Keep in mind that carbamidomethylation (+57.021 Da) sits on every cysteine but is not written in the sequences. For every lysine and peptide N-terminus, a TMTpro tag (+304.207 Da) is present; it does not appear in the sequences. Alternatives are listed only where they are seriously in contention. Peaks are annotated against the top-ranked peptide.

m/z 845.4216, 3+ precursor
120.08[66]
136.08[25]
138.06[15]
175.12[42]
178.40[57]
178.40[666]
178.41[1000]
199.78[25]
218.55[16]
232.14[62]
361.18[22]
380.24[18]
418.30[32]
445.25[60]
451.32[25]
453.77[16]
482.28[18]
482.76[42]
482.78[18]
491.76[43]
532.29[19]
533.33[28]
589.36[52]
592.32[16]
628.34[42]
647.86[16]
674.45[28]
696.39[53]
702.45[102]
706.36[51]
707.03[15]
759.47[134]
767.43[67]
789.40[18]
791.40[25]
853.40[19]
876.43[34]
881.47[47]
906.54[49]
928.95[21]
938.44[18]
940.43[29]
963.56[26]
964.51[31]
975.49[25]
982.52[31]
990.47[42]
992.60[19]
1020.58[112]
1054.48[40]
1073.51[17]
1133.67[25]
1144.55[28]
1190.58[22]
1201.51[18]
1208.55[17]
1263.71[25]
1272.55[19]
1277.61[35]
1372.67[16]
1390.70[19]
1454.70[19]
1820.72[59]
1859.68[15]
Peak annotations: [(120.08, "imm. F"), (175.12, "y1"), (232.14, "y2"), (418.30, "b1"), (445.25, "y5"), (589.36, "b4"), (592.32, "y6"), (674.45, "a5"), (702.45, "b5"), (706.36, "y8"), (759.47, "b6"), (789.40, "y9-CH4SO"), (853.40, "y9"), (876.43, "y10-CH4SO"), (906.54, "b7"), (940.43, "y10"), (963.56, "b8"), (990.47, "y11-CH4SO"), (1020.58, "b9"), (1054.48, "y11"), (1133.67, "b10"), (1201.51, "y12"), (1208.55, "y13-CH4SO"), (1272.55, "y13")]
Hits:
1) IGGGIGFGGLEAM[+15.9949]NSM[+15.9949]GGFGGVGR: high
Modified residues: oxidation on M13 and oxidation on M16
Theoretical neutral mass: 2533.2378 Da
Precursor mass error: +2.0 ppm
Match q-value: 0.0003
Order not shown by the fragments: G20-V22

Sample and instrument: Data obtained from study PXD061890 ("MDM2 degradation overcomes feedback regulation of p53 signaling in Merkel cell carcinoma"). In terms of species, the sample is from Homo sapiens. For digestion, trypsin was used. The instrument in this experiment was Orbitrap Fusion Lumos; ions were fragmented by HCD.